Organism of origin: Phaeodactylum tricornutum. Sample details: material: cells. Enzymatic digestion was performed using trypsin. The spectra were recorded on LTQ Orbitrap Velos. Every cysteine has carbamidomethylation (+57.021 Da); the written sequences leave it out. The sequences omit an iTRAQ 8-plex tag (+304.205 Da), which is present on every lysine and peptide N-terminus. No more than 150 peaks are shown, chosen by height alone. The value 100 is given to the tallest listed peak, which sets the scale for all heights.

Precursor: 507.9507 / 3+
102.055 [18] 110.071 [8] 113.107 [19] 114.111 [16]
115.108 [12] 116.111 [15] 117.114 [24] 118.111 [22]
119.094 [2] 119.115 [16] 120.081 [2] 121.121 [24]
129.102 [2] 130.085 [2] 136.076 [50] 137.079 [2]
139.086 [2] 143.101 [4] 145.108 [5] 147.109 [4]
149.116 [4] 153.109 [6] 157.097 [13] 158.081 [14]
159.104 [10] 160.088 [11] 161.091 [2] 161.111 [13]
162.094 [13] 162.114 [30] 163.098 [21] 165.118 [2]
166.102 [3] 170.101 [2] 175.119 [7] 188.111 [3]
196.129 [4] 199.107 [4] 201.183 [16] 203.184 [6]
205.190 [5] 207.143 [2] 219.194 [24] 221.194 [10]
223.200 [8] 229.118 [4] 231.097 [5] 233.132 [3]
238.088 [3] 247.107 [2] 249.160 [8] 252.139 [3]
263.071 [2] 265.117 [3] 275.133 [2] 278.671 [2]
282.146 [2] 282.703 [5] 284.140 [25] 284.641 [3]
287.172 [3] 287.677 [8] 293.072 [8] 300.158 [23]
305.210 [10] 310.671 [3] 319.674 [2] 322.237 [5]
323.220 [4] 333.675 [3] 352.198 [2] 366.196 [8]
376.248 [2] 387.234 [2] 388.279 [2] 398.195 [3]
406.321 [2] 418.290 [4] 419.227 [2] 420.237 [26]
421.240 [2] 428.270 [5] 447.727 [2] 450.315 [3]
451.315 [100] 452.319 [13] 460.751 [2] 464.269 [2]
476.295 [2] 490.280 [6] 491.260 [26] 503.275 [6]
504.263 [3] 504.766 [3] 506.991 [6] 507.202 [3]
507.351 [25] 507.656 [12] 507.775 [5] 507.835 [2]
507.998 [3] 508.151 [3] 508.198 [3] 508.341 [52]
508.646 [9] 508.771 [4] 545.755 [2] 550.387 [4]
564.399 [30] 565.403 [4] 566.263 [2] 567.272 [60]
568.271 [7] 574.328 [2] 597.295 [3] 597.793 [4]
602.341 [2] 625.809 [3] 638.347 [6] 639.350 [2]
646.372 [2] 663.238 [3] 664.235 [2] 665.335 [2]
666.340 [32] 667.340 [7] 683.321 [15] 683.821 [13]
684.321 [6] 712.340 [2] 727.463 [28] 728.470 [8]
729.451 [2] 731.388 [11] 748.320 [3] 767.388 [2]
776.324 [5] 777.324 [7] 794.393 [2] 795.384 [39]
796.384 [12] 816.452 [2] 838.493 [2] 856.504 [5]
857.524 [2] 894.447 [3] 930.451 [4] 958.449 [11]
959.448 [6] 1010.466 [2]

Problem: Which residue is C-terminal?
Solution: Lysine (K)

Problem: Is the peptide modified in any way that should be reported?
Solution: Yes. To be listed: deamidation on N1 and oxidation on M2.

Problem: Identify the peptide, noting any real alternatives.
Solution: N(+0.98)M(+15.99)VEYIK
Conf.: firm, 99%

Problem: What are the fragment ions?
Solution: y1 451.315 | y2 564.399 | y2^2 282.703 | y3 727.463 | y4 856.504 | b1 420.237 | b2 567.272 | b3 666.340 | b4 795.384 | b5 958.449 | y4-H2O 838.493 | b2-CH4SO 503.275 | b3-CH4SO 602.341 | b4-CH4SO 731.388 | b5-CH4SO 894.447 | a3 638.347 | a4 767.388 | a5 930.451 | VE internal 229.118 | immonium E 102.055 | immonium Y 136.076 | intact tag 305.210 | reporter 113.107 | reporter 114.111 | reporter 115.108 | reporter 116.111 | reporter 117.114 | reporter 118.111 | reporter 119.115 | reporter 121.121 | immonium Y isotope 137.079 | b1 isotope 421.240 | y1 isotope 452.319 | y2 isotope 565.403 | b2 isotope 568.271 | a3 isotope 639.350 | b3 isotope 667.340 | y3 isotope 728.470 | b4 isotope 796.384 | b5 isotope 959.448

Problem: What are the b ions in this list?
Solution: b1, b2, b3, b4 and b5.

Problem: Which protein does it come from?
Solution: Metacaspase III c (MCA-IIIc, B7G6D3), residues 150 to 156.